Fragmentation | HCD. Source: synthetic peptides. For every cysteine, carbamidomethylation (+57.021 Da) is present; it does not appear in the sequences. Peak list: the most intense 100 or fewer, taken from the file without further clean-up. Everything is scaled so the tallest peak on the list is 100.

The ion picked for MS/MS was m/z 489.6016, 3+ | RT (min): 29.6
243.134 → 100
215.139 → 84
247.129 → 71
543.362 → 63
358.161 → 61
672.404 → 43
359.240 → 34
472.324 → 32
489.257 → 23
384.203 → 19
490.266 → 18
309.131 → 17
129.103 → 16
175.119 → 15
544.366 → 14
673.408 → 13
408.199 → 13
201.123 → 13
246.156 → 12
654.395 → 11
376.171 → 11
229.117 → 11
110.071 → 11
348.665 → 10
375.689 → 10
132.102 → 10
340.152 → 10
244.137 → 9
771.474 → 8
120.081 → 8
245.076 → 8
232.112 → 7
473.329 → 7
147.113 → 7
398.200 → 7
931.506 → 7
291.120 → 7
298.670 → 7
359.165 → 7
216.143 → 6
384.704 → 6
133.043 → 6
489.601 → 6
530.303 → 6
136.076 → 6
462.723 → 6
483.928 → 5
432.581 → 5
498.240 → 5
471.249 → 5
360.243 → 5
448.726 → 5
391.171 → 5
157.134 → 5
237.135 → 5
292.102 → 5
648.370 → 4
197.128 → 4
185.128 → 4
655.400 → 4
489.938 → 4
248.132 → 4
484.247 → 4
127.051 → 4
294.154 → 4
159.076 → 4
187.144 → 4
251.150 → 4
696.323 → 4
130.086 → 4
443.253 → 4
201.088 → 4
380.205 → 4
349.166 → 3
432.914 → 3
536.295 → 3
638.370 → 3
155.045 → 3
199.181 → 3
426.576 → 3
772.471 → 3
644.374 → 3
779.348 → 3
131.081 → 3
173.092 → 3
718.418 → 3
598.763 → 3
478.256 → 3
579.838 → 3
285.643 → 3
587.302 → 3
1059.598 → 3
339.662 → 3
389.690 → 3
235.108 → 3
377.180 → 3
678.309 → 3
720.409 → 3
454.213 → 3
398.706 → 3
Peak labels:
175.12	y1 +R
246.16	y2 +A
359.24	y3 +L
472.32	y4 +L
543.36	y5 +A
672.40	y6 +E
771.47	y7 +V
931.51	y8 +C
1059.60	y9 +K
530.30	y9^2
579.84	y10^2 +V
648.37	y11^2 +H
432.58	y11^3
309.13	b3 +GNH
408.20	b4 +V
536.30	b5 +K
696.32	b6 +C
348.67	b6^2
398.20	b7^2 +V
462.72	b8^2 +E
498.24	b9^2 +A
654.40	y6-18
155.05	b2-17
291.12	b3-18
292.10	b3-17
391.17	b4-17
678.31	b6-18
339.66	b6-18^2
340.15	b6-17^2
389.69	b7-17^2
454.21	b8-17^2
380.21	a4
483.93	prec-17^3
489.60	prec^3
110.07	Imm-H
133.04	Imm-C(cam)
349.17	b6^2 isotope
360.24	y3 isotope
432.91	y11^3 isotope
473.33	y4 isotope
489.94	prec^3 isotope
544.37	y5 isotope
655.40	y6-18 isotope
673.41	y6 isotope
772.47	y7 isotope
Possible sequences:
1. GNHVKCVEALLAR (99%)
Molecular formula: C62H107N21O18S | Theoretical neutral mass: 1465.7824 Da | Precursor mass error: +0.4 ppm | Precursor neutral mass: 1465.783 Da | Order not shown by the fragments: G1-N2